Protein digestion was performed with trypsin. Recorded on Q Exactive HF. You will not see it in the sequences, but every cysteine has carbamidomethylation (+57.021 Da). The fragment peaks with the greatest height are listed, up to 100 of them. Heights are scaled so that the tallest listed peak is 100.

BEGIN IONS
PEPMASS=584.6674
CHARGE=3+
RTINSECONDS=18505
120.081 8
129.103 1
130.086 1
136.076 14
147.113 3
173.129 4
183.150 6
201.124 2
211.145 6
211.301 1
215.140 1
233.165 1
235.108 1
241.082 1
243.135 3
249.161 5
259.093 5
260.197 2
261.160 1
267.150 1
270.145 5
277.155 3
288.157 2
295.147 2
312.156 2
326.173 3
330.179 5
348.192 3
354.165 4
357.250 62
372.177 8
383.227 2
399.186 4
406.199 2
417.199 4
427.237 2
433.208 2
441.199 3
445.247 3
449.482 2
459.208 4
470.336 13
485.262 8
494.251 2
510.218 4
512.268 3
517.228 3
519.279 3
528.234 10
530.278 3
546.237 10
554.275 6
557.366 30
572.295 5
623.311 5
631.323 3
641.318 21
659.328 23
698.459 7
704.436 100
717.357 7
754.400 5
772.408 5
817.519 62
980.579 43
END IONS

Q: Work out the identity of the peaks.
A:
120.081 F immonium
129.103 y1-H2O
130.086 y1-NH3
136.076 Y immonium
147.113 y1
173.129 a2
183.150 int. LP-CO
201.124 b2
211.145 int. LP
215.140 int. IE-CO
233.165 int. LF-CO
235.108 int. FS
241.082 int. EE-H2O
243.135 int. IE
249.161 int. IY-CO
259.093 int. EE
260.197 y2
261.160 int. LF
270.145 b3-H2O
277.155 int. IY
288.157 b3
348.192 int. LFS
354.165 int. IEE-H2O
357.250 y3
372.177 int. IEE
383.227 b4-H2O
406.199 int. EIY
417.199 int. SSIE
445.247 int. FSLP
459.208 int. SIEE
470.336 y4
485.262 int. IEEI
512.268 b5-H2O
519.279 int. EIYL
530.278 b5
557.366 y5
641.318 b6-H2O
659.328 b6
704.436 y6
754.400 b7-H2O
772.408 b7
817.519 y7
980.579 y8

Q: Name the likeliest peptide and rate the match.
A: ISSIEEIYLFSLPIK
Match confidence: firm, 98%

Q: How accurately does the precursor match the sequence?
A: The calculated m/z equals 584.6658; accordingly, the error equals +2.7 ppm.

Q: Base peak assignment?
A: Peak m/z 704.436 -> y6: the last 6 residues (FSLPIK), charge 1+.